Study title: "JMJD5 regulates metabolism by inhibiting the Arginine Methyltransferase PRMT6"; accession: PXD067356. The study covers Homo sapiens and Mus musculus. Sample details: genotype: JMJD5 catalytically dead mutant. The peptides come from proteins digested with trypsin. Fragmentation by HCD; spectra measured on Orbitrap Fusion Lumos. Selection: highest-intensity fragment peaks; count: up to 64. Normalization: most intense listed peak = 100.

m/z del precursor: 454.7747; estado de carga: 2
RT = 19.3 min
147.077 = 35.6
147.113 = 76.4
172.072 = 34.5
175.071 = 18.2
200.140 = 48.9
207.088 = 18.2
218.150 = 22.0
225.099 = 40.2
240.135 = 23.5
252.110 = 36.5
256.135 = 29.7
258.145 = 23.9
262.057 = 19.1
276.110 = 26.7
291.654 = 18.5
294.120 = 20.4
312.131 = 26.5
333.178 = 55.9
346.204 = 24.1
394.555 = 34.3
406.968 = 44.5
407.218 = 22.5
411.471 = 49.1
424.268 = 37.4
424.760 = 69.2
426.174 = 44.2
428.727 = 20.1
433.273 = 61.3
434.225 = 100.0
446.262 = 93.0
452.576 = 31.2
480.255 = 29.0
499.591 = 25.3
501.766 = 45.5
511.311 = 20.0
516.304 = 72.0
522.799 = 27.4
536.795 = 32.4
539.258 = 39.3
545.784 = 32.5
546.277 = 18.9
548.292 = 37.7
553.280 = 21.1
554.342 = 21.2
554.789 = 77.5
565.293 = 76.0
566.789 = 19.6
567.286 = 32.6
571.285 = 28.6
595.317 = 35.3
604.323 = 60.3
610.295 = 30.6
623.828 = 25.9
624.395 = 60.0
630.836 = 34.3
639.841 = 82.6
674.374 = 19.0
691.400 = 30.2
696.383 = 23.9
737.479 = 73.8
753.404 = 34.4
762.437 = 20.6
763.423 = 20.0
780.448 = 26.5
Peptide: [+43.0058]-QLLRHAK, probability 90%
Formula: C39H69N15O10
Calculated monoisotopic mass: 907.5352 Da
Bonds covered: 6 of 6
Residues the ladder does not order: none
Peak identities:
147.077 = 35.6 unknown
147.113 = 76.4 y1
172.072 = 34.5 b1
175.071 = 18.2 unknown
200.140 = 48.9 y2-H2O
207.088 = 18.2 unknown
218.150 = 22.0 y2
225.099 = 40.2 unknown
240.135 = 23.5 unknown
252.110 = 36.5 unknown
256.135 = 29.7 unknown
258.145 = 23.9 unknown
262.057 = 19.1 unknown
276.110 = 26.7 unknown
291.654 = 18.5 unknown
294.120 = 20.4 unknown
312.131 = 26.5 unknown
333.178 = 55.9 unknown
346.204 = 24.1 b5 2+
394.555 = 34.3 unknown
406.968 = 44.5 unknown
407.218 = 22.5 unknown
411.471 = 49.1 unknown
424.268 = 37.4 unknown
424.760 = 69.2 unknown
426.174 = 44.2 unknown
428.727 = 20.1 unknown
433.273 = 61.3 unknown
434.225 = 100.0 unknown
446.262 = 93.0 parent-NH3 2+
452.576 = 31.2 unknown
480.255 = 29.0 unknown
499.591 = 25.3 unknown
501.766 = 45.5 unknown
511.311 = 20.0 y4
516.304 = 72.0 unknown
522.799 = 27.4 unknown
536.795 = 32.4 unknown
539.258 = 39.3 unknown
545.784 = 32.5 unknown
546.277 = 18.9 unknown
548.292 = 37.7 unknown
553.280 = 21.1 unknown
554.342 = 21.2 b4
554.789 = 77.5 unknown
565.293 = 76.0 unknown
566.789 = 19.6 unknown
567.286 = 32.6 unknown
571.285 = 28.6 unknown
595.317 = 35.3 unknown
604.323 = 60.3 unknown
610.295 = 30.6 unknown
623.828 = 25.9 unknown
624.395 = 60.0 y5
630.836 = 34.3 unknown
639.841 = 82.6 unknown
674.374 = 19.0 b5-NH3
691.400 = 30.2 b5
696.383 = 23.9 unknown
737.479 = 73.8 y6
753.404 = 34.4 unknown
762.437 = 20.6 b6
763.423 = 20.0 unknown
780.448 = 26.5 unknown